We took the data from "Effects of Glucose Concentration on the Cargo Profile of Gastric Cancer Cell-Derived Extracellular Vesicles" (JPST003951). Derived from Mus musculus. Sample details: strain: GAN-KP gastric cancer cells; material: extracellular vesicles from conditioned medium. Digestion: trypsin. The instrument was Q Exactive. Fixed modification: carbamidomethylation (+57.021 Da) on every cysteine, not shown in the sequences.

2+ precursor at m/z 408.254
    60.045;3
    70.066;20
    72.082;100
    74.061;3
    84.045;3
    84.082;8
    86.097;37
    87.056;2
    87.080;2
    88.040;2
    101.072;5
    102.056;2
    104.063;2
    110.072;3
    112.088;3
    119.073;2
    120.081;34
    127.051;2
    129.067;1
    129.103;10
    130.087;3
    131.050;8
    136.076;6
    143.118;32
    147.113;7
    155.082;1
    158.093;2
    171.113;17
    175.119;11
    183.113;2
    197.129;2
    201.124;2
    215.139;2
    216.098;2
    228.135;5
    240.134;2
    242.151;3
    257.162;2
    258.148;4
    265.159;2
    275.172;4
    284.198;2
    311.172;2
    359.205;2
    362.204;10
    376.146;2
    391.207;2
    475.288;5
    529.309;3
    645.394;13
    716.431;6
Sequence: VAGLLSQK (prob. 99%)
Modifications: none
Intensity explained: 70%
Residues whose order the peaks leave open: none
Ions assigned: 60.045 = immonium S; 72.082 = immonium V; 84.045 = immonium Q-NH3; 84.082 = immonium K-NH3; 86.097 = immonium L/I; 101.072 = immonium Q; 129.067 = int AG; 129.103 = y1-H2O; 130.087 = y1-NH3; 143.118 = a2; 147.113 = y1; 171.113 = b2; 183.113 = int LS-H2O; 201.124 = int LS; 216.098 = int SQ; 228.135 = b3; 242.151 = int AGL; 257.162 = y2-H2O; 258.148 = y2-NH3; 275.172 = y2; 284.198 = int GLL; 362.204 = y3; 475.288 = y4; 645.394 = y6; 716.431 = y7